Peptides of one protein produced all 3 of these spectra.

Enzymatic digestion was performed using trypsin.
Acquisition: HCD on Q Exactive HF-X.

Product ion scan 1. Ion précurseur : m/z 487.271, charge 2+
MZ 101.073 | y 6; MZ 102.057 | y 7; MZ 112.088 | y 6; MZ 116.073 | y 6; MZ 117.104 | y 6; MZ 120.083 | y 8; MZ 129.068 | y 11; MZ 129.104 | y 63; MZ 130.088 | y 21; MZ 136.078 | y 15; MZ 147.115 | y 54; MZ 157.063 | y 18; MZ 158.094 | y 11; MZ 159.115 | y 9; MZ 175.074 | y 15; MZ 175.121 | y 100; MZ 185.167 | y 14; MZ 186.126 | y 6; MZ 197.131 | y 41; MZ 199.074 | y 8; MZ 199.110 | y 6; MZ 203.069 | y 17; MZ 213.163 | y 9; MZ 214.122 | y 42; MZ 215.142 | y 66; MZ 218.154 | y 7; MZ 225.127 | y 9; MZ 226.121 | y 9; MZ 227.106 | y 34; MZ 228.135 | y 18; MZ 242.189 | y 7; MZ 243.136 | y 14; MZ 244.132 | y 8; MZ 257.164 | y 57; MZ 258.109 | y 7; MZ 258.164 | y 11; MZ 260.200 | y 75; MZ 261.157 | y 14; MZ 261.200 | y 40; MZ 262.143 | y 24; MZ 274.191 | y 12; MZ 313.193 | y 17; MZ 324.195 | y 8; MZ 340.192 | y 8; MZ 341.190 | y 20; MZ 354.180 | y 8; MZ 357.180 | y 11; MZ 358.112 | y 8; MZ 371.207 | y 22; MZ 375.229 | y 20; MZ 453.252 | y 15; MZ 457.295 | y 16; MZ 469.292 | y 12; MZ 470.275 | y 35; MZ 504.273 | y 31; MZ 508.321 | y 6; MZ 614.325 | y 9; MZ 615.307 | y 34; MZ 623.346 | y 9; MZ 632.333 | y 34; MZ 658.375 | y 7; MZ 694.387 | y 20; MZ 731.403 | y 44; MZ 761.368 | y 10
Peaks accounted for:
147.115: y1 +K
262.143: y2 +D
375.229: y3 +L
504.273: y4 +E
632.333: y5 +Q
731.403: y6 +V
243.136: b2 +EI
129.104: y1-18
130.088: y1-17
244.132: y2-18
614.325: y5-18
615.307: y5-17
225.127: b2-18
324.195: b3-18
694.387: b6-18
102.057: a1
215.142: a2
357.180: int. VQE
101.073: Q immonium
Best candidate: EIVQELDK, very strong, 99%

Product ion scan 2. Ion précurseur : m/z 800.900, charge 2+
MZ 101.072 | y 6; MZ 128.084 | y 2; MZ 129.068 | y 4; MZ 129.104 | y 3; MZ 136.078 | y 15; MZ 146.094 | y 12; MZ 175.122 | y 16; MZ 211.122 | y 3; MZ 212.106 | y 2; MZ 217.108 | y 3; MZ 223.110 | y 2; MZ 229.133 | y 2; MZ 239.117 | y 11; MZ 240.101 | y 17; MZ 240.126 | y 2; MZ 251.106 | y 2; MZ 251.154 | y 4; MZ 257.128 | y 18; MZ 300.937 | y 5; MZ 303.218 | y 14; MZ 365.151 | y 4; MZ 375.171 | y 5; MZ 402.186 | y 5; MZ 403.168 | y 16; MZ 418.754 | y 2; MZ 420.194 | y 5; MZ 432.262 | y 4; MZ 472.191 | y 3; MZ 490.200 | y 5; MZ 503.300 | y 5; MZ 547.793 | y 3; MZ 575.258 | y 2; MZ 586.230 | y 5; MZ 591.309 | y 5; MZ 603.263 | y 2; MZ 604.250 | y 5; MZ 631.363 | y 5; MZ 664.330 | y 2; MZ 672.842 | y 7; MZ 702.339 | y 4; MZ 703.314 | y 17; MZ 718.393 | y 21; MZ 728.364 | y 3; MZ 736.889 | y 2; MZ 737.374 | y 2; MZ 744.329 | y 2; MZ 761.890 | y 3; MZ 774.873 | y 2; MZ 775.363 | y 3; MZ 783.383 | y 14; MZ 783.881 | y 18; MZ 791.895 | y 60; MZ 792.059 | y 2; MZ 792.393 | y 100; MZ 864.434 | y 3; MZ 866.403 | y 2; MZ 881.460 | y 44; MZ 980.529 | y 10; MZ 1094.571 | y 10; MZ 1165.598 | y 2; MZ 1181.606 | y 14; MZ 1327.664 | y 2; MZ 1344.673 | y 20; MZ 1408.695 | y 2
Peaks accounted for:
175.122: y1 +R
303.218: y2 +K
432.262: y3 +E
503.300: y4 +A
631.363: y5 +Q
718.393: y6 +S
881.460: y7 +Y
980.529: y8 +V
1094.571: y9 +N
547.793: y9^2
1181.606: y10 +S
591.309: y10^2
1344.673: y11 +Y
672.842: y11^2
257.128: b2 +QQ
420.194: b3 +Y
864.434: y7-17
664.330: y11-17^2
728.364: y12-17^2
239.117: b2-18
240.101: b2-17
402.186: b3-18
403.168: b3-17
490.200: b4-17
603.263: b5-18
604.250: b5-17
703.314: b6-17
101.072: a1
229.133: a2
791.895: p-18^2
792.393: p-17^2
223.110: int. YS-28
251.106: int. YS
365.151: int. YSN
136.078: Y immonium
Best candidate: QQYSNVYSQAEKR, very strong, 99%

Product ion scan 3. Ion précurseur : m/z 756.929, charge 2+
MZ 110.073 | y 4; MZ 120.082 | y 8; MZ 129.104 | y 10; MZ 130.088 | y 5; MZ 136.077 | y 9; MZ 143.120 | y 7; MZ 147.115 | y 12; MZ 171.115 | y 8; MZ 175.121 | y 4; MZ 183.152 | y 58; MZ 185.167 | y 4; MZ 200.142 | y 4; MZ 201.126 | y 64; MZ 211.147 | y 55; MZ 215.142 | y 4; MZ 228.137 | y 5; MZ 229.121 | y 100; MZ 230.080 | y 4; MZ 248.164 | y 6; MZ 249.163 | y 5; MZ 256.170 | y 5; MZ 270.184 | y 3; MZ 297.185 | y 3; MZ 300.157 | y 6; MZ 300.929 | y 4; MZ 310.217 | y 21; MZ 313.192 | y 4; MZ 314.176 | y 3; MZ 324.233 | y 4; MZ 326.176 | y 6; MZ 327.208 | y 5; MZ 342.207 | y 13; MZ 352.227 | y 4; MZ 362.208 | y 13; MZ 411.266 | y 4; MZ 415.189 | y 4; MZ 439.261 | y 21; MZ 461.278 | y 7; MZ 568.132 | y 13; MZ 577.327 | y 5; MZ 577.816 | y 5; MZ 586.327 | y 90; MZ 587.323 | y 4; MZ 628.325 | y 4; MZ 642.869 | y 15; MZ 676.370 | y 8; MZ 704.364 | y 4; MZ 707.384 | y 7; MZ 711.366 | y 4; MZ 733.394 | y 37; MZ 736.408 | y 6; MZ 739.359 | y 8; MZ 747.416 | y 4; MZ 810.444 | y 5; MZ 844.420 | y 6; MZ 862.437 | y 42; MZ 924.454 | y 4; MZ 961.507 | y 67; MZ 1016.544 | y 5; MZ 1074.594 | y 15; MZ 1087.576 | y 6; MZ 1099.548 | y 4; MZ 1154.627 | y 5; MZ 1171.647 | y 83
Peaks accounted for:
147.115: y1 +K
248.164: y2 +T
362.208: y3 +N
461.278: y4 +V
676.370: y6 +SQ
733.394: y7 +G
862.437: y8 +E
961.507: y9 +V
1074.594: y10 +I
1171.647: y11 +P
586.327: y11^2
642.869: y12^2 +L
229.121: b2 +DI
342.207: b3 +L
439.261: b4 +P
129.104: y1-18
130.088: y1-17
844.420: y8-18
1154.627: y11-17
577.327: y11-18^2
577.816: y11-17^2
201.126: a2
411.266: a4
183.152: int. LP-28
200.142: int. QV-28
211.147: int. LP
228.137: int. QV
310.217: int. PIV
324.233: int. ILP
Best candidate: DILPIVEGSQVNTK, very strong, 99%

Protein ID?
ATP-dependent protease ATPase subunit HslU (hslU, A0AAW8RD43, Carnobacterium divergens).

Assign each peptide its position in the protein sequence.
EIVQELDK (11-18), QQYSNVYSQAEKR (117-129), DILPIVEGSQVNTK (309-322).

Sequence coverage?
35/472 residues (7%).